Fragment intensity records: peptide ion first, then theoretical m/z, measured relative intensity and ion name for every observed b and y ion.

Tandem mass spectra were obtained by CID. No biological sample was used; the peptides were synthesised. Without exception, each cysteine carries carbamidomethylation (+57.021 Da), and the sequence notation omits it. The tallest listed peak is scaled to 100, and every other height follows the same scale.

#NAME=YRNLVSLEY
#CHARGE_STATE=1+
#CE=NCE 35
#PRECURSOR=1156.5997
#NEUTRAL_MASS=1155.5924
- 434.215 : 4.0 b3
- 547.299 : 4.0 b4
- 646.367 : 8.0 b5
- 733.399 : 5.0 b6
- 846.483 : 13.0 b7
- 975.526 : 70.0 b8
- 993.536 : 100.0 y8

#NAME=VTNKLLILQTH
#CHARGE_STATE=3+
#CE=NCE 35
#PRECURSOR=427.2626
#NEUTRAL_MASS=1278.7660
- 129.066 : 2.0 y2++
- 156.077 : 5.0 y1
- 193.095 : 1.0 y3++
- 201.123 : 10.0 b2
- 249.637 : 30.0 y4++
- 257.124 : 7.0 y2
- 278.676 : 2.0 b5++
- 306.179 : 38.0 y5++
- 315.166 : 1.0 b3
- 335.218 : 28.0 b6++
- 362.721 : 10.0 y6++
- 385.183 : 38.0 y3
- 391.760 : 59.0 b7++
- 419.263 : 4.0 y7++
- 443.261 : 5.0 b4
- 448.302 : 15.0 b8++
- 483.311 : 2.0 y8++
- 498.267 : 97.0 y4
- 512.332 : 6.0 b9++
- 540.332 : 100.0 y9++
- 556.345 : 16.0 b5
- 562.856 : 5.0 b10++
- 590.856 : 64.0 y10++
- 611.351 : 39.0 y5
- 669.429 : 59.0 b6
- 724.435 : 5.0 y6
- 782.513 : 23.0 b7

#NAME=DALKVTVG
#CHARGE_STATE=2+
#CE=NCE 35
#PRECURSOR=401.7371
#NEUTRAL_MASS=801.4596
- 175.108 : 9.0 y2
- 187.071 : 46.0 b2
- 276.155 : 2.0 y3
- 300.155 : 31.0 b3
- 308.705 : 7.0 y6++
- 344.224 : 2.0 y7++
- 364.221 : 41.0 b7++
- 375.224 : 8.0 y4
- 428.250 : 6.0 b4
- 503.319 : 67.0 y5
- 527.319 : 4.0 b5
- 616.403 : 100.0 y6
- 628.366 : 33.0 b6
- 727.435 : 23.0 b7

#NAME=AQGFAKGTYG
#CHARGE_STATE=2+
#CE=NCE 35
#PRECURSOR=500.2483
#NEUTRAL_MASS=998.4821
- 200.103 : 30.0 b2
- 239.103 : 13.0 y2
- 257.124 : 6.0 b3
- 397.172 : 3.0 y4
- 404.193 : 13.0 b4
- 462.732 : 24.0 b9++
- 464.730 : 9.0 y9++
- 475.230 : 5.0 b5
- 525.267 : 7.0 y5
- 596.304 : 22.0 y6
- 603.325 : 4.0 b6
- 743.372 : 11.0 y7
- 761.394 : 14.0 b8
- 800.394 : 100.0 y8

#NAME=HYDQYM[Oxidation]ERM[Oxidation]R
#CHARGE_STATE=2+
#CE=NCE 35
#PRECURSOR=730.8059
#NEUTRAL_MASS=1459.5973
- 301.130 : 13.3 b2
- 416.156 : 33.3 b3
- 459.202 : 20.0 y6++
- 478.255 : 26.7 y3
- 523.231 : 100.0 y7++
- 580.745 : 13.3 y8++
- 607.298 : 26.7 y4
- 707.278 : 13.3 b5
- 983.356 : 33.3 b7
- 1045.455 : 20.0 y7

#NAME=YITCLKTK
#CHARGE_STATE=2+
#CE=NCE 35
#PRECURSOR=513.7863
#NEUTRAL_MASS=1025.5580
- 245.173 : 1.0 y4++
- 248.160 : 7.0 y2
- 277.155 : 15.0 b2
- 376.255 : 15.0 y3
- 378.202 : 4.0 b3
- 432.255 : 10.0 y7++
- 440.733 : 3.0 b7++
- 489.340 : 11.0 y4
- 538.233 : 3.0 b4
- 649.370 : 14.0 y5
- 651.317 : 6.0 b5
- 750.418 : 100.0 y6
- 779.412 : 4.0 b6
- 863.502 : 3.0 y7
- 880.460 : 9.0 b7

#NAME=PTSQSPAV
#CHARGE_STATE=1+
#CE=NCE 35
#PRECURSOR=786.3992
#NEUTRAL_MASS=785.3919
- 286.176 : 23.0 y3
- 373.208 : 17.0 y4
- 414.198 : 21.0 b4
- 501.267 : 100.0 y5
- 588.299 : 10.0 y6
- 598.283 : 8.0 b6
- 669.320 : 24.0 b7
- 689.346 : 3.0 y7

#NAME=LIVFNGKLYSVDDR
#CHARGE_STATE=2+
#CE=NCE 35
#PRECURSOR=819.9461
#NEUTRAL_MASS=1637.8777
- 290.146 : 26.8 y2
- 326.244 : 7.0 b3
- 386.739 : 1.4 b7++
- 405.173 : 4.2 y3
- 443.281 : 1.4 b8++
- 473.312 : 1.4 b4
- 498.261 : 2.8 y8++
- 504.241 : 4.2 y4
- 524.813 : 2.8 b9++
- 526.772 : 2.8 y9++
- 583.794 : 9.9 y10++
- 587.355 : 19.7 b5
- 591.273 : 23.9 y5
- 617.863 : 5.6 b11++
- 644.377 : 9.9 b6
- 657.328 : 39.4 y11++
- 675.377 : 2.8 b12++
- 706.862 : 100.0 y12++
- 732.890 : 4.2 b13++
- 754.337 : 56.3 y6
- 763.404 : 21.1 y13++
- 772.472 : 8.5 b7
- 867.421 : 54.9 y7
- 885.556 : 22.5 b8
- 995.516 : 14.1 y8
- 1048.619 : 12.7 b9
- 1052.537 : 39.4 y9
- 1135.651 : 4.2 b10
- 1166.580 : 35.2 y10
- 1234.719 : 2.8 b11
- 1313.648 : 26.8 y11
- 1349.746 : 33.8 b12
- 1412.717 : 11.3 y12
- 1464.773 : 21.1 b13

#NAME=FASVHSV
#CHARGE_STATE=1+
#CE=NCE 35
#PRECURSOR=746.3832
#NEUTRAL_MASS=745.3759
- 306.145 : 5.0 b3
- 342.177 : 58.0 y3
- 405.213 : 2.0 b4
- 441.246 : 6.0 y4
- 528.278 : 24.0 y5
- 542.272 : 100.0 b5
- 599.315 : 3.0 y6
- 629.304 : 89.0 b6

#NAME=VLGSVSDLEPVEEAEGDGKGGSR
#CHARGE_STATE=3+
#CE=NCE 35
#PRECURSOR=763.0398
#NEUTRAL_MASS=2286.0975
- 357.213 : 2.0 b4
- 456.282 : 4.0 b5
- 561.310 : 5.0 y6
- 658.341 : 3.0 b7
- 676.337 : 2.0 y7
- 694.326 : 18.0 y14++
- 733.359 : 6.0 y8
- 815.389 : 11.0 y16++
- 872.903 : 22.0 y17++
- 900.467 : 2.0 b9
- 916.419 : 84.0 y18++
- 965.953 : 23.0 y19++
- 984.973 : 1.0 b20++
- 1009.469 : 12.0 y20++
- 1013.484 : 2.0 b21++
- 1037.980 : 100.0 y21++
- 1062.481 : 1.0 y11
- 1094.522 : 2.0 y22++
- 1096.589 : 1.0 b11